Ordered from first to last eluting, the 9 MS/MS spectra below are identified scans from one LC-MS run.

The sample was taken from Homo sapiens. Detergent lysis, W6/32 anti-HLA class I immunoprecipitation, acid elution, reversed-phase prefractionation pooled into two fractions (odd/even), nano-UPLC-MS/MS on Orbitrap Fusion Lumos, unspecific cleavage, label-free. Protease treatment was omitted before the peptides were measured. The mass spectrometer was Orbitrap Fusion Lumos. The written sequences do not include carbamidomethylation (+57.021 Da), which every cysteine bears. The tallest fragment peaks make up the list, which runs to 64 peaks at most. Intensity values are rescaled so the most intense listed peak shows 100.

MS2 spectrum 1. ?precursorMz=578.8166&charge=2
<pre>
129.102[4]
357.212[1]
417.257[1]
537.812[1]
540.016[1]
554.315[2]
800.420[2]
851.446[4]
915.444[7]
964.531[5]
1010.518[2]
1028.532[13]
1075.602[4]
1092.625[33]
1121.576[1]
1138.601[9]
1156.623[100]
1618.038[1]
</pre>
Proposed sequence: KIDM[+15.9949]VHRNK (prob. 0.90)
Annotation:
1156.623 p+
1028.532 y8+
915.444 y7+
964.531 y8-CH4SO+
129.102 y1-H2O+
851.446 y7-CH4SO+
1010.518 b8+
554.315 y4+
800.420 y6+
417.257 y3+
357.212 b3+

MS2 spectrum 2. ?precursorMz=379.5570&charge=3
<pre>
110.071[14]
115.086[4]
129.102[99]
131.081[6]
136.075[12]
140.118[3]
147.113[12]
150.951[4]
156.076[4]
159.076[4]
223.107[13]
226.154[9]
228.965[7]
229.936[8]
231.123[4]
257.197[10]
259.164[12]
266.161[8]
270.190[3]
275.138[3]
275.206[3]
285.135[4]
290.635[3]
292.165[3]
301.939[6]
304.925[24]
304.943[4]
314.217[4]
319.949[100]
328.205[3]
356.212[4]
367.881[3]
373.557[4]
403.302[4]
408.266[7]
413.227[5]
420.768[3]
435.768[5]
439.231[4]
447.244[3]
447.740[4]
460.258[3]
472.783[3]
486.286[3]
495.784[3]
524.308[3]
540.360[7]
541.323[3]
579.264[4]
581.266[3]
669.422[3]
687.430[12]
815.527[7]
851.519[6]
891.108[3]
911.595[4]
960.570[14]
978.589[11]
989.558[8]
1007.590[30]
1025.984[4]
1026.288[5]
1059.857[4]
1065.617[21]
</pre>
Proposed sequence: ASYKFHKKK (prob. 0.99)
Annotation:
129.102 y1-H2O+
1065.617 y8+
110.071 H immonium
687.430 y5+
147.113 y1+
136.075 Y immonium
978.589 y7+
257.197 y2-H2O+
540.360 y4+
408.266 y6++
815.527 y6+
131.081 a2+
413.227 int KFH
159.076 b2+
373.557 p-H2O+++
403.302 y3+
439.231 int YKF
524.308 y8-H2O++
541.323 int KFHK
275.206 y2+
495.784 b8++

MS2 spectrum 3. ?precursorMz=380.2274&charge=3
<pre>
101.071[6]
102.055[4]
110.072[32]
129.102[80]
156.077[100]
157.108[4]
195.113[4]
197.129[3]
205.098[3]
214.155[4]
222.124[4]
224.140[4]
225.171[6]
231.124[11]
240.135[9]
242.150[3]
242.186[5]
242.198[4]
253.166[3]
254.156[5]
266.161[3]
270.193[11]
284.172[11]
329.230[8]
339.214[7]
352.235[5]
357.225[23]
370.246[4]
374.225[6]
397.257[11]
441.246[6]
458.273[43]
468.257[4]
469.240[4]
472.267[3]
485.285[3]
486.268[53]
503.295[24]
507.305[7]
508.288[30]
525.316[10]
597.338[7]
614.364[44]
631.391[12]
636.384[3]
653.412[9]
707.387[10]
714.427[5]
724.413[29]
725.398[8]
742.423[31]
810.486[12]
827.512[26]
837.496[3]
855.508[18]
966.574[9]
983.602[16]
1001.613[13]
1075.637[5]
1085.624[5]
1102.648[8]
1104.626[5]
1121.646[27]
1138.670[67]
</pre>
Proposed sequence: RLSEKQLKH (prob. 0.99)
Annotation:
156.077 y1+
1138.670 p+
486.268 b4+
614.364 b5+
458.273 a4+
110.072 H immonium
742.423 b6+
508.288 y4-NH3+
724.413 b6-H2O+
827.512 a7+
357.225 b3+
855.508 b7+
983.602 b8+
284.172 y2+
270.193 b2+
397.257 y3+
525.316 y4+
966.574 b8-NH3+
653.412 y5+
329.230 a3+
725.398 b6-NH3+
597.338 b5-NH3+
339.214 b3-H2O+
507.305 y4-H2O+
374.225 p-H2O+++
101.071 Q immonium
714.427 a6+
242.186 int LK
214.155 int QL-CO
102.055 E immonium
370.246 int KQL
469.240 b4-NH3+
242.198 a2+
468.257 b4-H2O+
837.496 b7-H2O+
636.384 y5-NH3+
242.150 int QL
266.161 y2-H2O+
253.166 b2-NH3+

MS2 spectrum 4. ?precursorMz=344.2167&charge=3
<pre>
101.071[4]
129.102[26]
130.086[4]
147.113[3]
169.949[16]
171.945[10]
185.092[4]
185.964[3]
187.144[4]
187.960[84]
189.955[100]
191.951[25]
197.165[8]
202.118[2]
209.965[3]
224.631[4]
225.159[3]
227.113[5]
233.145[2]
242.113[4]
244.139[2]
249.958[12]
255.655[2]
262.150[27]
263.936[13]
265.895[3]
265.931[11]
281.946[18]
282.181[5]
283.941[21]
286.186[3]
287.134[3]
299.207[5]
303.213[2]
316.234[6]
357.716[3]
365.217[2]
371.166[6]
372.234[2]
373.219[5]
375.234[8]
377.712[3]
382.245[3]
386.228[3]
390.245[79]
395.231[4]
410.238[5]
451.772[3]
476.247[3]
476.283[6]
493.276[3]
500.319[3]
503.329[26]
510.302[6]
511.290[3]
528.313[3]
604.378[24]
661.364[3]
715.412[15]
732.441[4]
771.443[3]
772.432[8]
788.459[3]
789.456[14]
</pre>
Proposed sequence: KLGQTISRK (prob. 0.99)
Annotation:
390.245 y3+
129.102 y1-H2O+
503.329 y4+
604.378 y5+
715.412 y6-NH3+
789.456 y7+
772.432 y7-NH3+
510.302 b5-H2O+
299.207 b3+
410.238 b4-NH3+
282.181 b3-NH3+
373.219 y3-NH3+
395.231 y7++
732.441 y6+
130.086 y1-NH3+
101.071 Q immonium
147.113 y1+
500.319 a5+
528.313 b5+
225.159 b2-NH3+
451.772 y8++
511.290 b5-NH3+
357.716 y6-H2O++
286.186 y2-NH3+
771.443 y7-H2O+
287.134 int GQT
386.228 y7-H2O++
255.655 b5-H2O++
303.213 y2+
372.234 y3-H2O+

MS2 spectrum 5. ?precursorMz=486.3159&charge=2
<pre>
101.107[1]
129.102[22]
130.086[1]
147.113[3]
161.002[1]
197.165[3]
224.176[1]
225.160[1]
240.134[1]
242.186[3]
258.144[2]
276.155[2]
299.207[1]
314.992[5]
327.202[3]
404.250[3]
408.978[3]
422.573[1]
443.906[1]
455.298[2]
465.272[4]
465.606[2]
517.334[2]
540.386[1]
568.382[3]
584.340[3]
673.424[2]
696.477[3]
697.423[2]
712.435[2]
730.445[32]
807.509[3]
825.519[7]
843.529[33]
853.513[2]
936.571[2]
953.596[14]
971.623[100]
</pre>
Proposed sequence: KLGGVIKEK (prob. 0.99)
Annotation:
971.623 p+
843.529 y8+
730.445 y7+
129.102 y1-H2O+
825.519 b8+
242.186 b2+
404.250 y3+
696.477 b7+
568.382 b6+
147.113 y1+
807.509 b8-H2O+
327.202 int LGGV
517.334 y4+
276.155 y2+
258.144 y2-H2O+
455.298 b5+
673.424 y6+
712.435 y7-H2O+
299.207 b3+
130.086 y1-NH3+
225.160 b2-NH3+
224.176 b2-H2O+
101.107 a1+
540.386 a6+

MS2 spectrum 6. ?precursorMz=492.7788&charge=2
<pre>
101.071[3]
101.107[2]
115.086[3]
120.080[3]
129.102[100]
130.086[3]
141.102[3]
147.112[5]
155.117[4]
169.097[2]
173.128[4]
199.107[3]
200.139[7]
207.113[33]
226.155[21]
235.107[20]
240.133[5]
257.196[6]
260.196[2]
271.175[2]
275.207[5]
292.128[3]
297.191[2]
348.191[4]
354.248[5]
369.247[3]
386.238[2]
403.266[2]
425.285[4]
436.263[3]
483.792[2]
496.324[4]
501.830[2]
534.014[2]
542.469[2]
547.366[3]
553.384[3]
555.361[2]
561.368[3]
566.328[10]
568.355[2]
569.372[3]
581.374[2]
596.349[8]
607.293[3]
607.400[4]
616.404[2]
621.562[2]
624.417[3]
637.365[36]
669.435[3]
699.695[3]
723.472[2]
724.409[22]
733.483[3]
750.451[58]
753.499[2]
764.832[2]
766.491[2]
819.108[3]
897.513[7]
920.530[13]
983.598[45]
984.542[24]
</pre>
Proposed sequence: SFIAYQKK (prob. 0.99)
Annotation:
129.102 y1-H2O+
750.451 y6+
637.365 y5+
207.113 a2+
235.107 b2+
566.328 y4+
897.513 y7+
257.196 y2-H2O+
275.207 y2+
147.112 y1+
348.191 b3+
130.086 y1-NH3+
120.080 F immonium
101.071 Q immonium
101.107 K immonium
403.266 y3+
386.238 y3-NH3+

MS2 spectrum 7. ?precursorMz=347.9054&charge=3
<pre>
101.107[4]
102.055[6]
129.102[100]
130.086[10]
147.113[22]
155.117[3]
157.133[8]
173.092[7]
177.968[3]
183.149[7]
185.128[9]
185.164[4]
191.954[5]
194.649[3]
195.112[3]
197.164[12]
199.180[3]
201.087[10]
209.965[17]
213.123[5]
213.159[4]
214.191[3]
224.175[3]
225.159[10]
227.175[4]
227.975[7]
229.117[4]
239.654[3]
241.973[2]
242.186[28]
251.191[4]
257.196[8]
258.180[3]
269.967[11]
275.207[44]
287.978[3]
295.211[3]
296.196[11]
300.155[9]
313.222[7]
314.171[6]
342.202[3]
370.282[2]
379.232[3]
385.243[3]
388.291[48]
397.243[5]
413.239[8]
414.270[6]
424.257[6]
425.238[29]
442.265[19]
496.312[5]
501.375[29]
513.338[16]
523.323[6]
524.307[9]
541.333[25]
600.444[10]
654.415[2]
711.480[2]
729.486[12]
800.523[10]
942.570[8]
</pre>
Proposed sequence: KLAEVILKK (prob. 0.99)
Annotation:
129.102 y1-H2O+
388.291 y3+
275.207 y2+
425.238 b4-NH3+
501.375 y4+
242.186 b2+
541.333 b5+
147.113 y1+
442.265 b4+
513.338 a5+
729.486 y6+
296.196 b3-NH3+
600.444 y5+
130.086 y1-NH3+
201.087 int AE
800.523 y7+
225.159 b2-NH3+
524.307 b5-NH3+
300.155 int AEV
185.128 int LA
257.196 y2-H2O+
157.133 int LA-CO
413.239 int LAEV
313.222 b3+
173.092 int AE-CO
424.257 b4-H2O+
523.323 b5-H2O+
314.171 int LAE
102.055 E immonium
414.270 a4+
213.123 b4-NH3++
185.164 int VI-CO
229.117 int EV
251.191 y4++
227.175 int IL
213.159 int VI
101.107 a1+
258.180 y2-NH3+
199.180 int IL-CO
295.211 b3-H2O+
224.175 b2-H2O+
194.649 y3++
214.191 a2+
342.202 int EVI
711.480 y6-H2O+
654.415 b6+
370.282 y3-H2O+

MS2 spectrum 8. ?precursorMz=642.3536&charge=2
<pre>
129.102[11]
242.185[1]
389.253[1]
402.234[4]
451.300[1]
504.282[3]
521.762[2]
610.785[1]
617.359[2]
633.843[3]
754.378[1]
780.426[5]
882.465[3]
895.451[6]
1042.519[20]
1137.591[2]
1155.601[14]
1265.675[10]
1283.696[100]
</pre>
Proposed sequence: KLFDYSKPSAK (prob. 0.99)
Annotation:
1283.696 p+
1042.519 y9+
1155.601 y10+
129.102 y1-H2O+
895.451 y8+
780.426 y7+
402.234 y4+
882.465 b7+
633.843 p-NH3++
504.282 b4+
1137.591 b10+
521.762 y9++
617.359 y6+
389.253 b3+
242.185 b2+
754.378 b6+

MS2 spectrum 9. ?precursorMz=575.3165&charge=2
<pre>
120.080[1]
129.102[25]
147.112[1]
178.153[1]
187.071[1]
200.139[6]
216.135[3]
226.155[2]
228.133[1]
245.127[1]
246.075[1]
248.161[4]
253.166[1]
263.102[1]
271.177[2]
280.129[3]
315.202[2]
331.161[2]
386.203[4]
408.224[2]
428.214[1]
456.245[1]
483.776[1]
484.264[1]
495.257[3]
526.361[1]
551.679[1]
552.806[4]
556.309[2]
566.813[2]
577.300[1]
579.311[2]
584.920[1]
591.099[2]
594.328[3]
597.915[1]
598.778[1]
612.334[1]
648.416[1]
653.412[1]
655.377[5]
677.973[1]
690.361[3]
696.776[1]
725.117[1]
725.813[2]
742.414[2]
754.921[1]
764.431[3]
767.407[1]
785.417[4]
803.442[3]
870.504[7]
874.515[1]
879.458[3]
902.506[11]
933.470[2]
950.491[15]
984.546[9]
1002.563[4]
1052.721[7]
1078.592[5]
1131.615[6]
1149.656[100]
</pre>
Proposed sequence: AKADGIVSKNF (prob. 0.99)
Annotation:
950.491 y9+
984.546 b10+
870.504 b9+
200.139 b2+
655.377 b7+
1078.592 y10+
386.203 b4+
879.458 y8+
764.431 y7+
495.257 y4+
280.129 y2+
594.328 y5+
933.470 y9-NH3+
742.414 b8+
271.177 b3+
408.224 y3+
556.309 b6+
315.202 int VSK
263.102 y2-NH3+
253.166 b3-H2O+
484.264 b10-NH3++
577.300 y5-NH3+
120.080 F immonium
483.776 b10-H2O++